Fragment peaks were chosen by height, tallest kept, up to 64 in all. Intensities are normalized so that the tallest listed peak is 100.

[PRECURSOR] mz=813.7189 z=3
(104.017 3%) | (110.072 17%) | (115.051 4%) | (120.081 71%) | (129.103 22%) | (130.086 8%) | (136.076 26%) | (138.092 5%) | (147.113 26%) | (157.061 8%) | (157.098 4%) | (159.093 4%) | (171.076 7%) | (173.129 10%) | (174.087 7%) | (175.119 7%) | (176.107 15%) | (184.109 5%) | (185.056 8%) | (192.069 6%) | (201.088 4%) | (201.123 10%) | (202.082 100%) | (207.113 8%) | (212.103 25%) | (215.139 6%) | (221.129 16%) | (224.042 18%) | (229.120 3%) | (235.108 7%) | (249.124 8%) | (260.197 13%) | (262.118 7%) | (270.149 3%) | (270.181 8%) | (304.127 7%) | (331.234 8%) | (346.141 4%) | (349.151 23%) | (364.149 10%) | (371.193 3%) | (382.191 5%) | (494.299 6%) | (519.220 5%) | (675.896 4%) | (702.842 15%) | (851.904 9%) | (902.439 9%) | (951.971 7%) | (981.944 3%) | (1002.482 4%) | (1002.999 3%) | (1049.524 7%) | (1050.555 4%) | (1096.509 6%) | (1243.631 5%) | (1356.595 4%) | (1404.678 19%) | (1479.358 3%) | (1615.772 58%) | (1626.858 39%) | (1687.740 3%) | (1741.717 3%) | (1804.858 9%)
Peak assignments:
110.072 → Imm-H
120.081 → Imm-F
129.103 → y1-H2O
130.086 → y1-NH3
136.076 → Imm-Y
147.113 → y1
173.129 → internal TV-CO
174.087 → a2
184.109 → internal PN-CO
185.056 → b2-NH3
201.123 → internal TV
202.082 → b2
207.113 → internal FS-CO
212.103 → internal PN
235.108 → internal FS
260.197 → y2
262.118 → internal NF
331.234 → y3
346.141 → internal EYA-H2O
349.151 → b3
364.149 → internal EYA
494.299 → y4
519.220 → b5-H2O
702.842 → y12^2
851.904 → y15^2
902.439 → y16^2
951.971 → y17^2
1002.482 → y18^2
1404.678 → y12
1615.772 → y14
Peptide call: SNFSTVTSPNPEEHAAFEYAIK (prob. 0.99)
Mods: none
Molecular formula: C109H159N27O37
Backbone bonds with an ion: 12 of 21
Protein match: Phosphoglucomutase (pgcA, P18159)
Position in protein: 268-289
Organism: Bacillus subtilis
Cleavage: one end was not made by the enzyme
Order not shown by the fragments: S1-N2, P9-N10, P11-E18

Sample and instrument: Source organism: Bacillus subtilis subsp. subtilis str. 168. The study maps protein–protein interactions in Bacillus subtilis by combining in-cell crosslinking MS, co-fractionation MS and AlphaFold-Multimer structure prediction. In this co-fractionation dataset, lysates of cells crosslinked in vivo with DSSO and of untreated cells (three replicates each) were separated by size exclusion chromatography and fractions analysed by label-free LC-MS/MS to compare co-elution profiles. Recorded for this sample: strain: 168. Protein digestion was performed with trypsin. The mass spectrometer was Q Exactive.